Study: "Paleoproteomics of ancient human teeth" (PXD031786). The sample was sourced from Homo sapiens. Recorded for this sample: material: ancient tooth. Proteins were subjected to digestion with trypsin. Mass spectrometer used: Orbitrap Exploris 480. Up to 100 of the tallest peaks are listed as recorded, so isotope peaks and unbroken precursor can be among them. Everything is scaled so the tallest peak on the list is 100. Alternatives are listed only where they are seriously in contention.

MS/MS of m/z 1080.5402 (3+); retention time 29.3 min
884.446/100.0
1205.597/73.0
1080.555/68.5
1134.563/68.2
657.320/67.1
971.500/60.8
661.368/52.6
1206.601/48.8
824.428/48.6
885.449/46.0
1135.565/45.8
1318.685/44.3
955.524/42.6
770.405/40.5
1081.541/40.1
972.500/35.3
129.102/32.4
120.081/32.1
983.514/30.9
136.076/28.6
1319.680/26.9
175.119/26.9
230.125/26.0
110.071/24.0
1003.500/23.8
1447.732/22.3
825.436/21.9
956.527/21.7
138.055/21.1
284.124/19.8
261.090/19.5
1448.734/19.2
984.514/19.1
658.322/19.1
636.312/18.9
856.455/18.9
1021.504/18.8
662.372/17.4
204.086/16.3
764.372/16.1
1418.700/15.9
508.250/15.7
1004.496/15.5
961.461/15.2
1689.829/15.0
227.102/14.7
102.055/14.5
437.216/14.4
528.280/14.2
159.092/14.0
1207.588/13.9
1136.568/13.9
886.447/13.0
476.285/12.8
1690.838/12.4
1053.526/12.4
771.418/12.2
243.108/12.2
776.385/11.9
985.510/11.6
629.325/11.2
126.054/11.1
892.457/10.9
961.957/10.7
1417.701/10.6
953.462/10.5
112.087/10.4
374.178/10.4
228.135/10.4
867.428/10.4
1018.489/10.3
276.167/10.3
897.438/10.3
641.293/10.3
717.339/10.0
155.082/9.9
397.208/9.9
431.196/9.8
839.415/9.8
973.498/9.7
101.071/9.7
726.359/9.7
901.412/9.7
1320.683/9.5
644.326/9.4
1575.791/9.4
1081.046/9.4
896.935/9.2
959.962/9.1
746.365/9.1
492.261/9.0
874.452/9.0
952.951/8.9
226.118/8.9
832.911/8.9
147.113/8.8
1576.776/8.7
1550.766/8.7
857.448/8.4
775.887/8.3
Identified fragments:
- y1, 175.119
- y5, 661.368
- y6, 824.428
- y7, 971.500
- y9, 1205.597
- y10, 1318.685
- y11, 1447.732
- y12, 1575.791
- y13, 1689.829
- b4, 437.216
- b5, 508.250
- b6, 636.312
- b7, 764.372
- b8, 892.457
- b9, 1021.504
- b10, 1134.563
- b11^2, 641.293
- b13^2, 726.359
- b14, 1550.766
- b14^2, 775.887
- b15^2, 832.911
- b16^2, 896.935
- b17^2, 961.461
- b19^2, 1053.526
- b7-18, 746.365
- b7-17^2, 374.178
- b8-18, 874.452
- b9-18, 1003.500
- b13-18^2, 717.339
- a1, 102.055
- int PE, 227.102
- int NQ, 243.108
- int P(ox)M(ox), 261.090
- int P(ox)M(ox)IG, 431.196
- Imm-Q, 101.071
- Imm-H, 110.071
- Imm-R-17, 112.087
- Imm-F, 120.081
- Imm-Y, 136.076
- y5 M+1, 662.372
- b14^2 M+1, 776.385
- y6 M+1, 825.436
- b16^2 M+1, 897.438
- b17^2 M+1, 961.957
- y7 M+1, 972.500
- y7 M+2, 973.498
- b9-18 M+1, 1004.496
- b10 M+1, 1135.565
- b10 M+2, 1136.568
- y9 M+1, 1206.601
- y10 M+1, 1319.680
- y10 M+2, 1320.683
- y11 M+1, 1448.734
- y13 M+1, 1690.838
Plausible peptides:
1. EGIHAQQKEP(ox)M(ox)IGVNQELAYFYPELFR (prob. 0.85)
Calculated mass: 3238.5757 Da
Error: +7.1 ppm
Explained intensity: 55%
Bonds covered: 19 of 26
Organism: Bos taurus
Residues whose order the peaks leave open: E1-H4, I12-G13, P23-F26